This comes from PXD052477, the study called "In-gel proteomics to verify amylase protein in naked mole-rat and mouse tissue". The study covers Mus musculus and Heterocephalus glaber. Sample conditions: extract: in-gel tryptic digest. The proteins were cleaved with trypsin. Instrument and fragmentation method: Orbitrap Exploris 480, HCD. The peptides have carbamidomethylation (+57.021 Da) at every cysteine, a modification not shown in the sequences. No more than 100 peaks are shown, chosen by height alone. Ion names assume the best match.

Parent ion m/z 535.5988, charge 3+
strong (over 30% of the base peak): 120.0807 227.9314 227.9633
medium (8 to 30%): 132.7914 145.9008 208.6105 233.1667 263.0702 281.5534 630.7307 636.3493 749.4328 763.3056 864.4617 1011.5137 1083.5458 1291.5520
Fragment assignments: 120.0807: imm(F); 233.1667: a2; 636.3493: y5; 749.4328: y6; 864.4617: y7; 1011.5137: y8
Match: FLDM(+15.99)AFDLDAFKR
Est. probability: 0.90
Molecular formula: C74H109N17O21S
Error: +2.6 ppm
Intensity explained: 39%
Bond coverage: 4 of 12
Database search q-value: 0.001
Neutral mass: 1603.775 Da
Order not shown by the fragments: F1-A5, D9-R13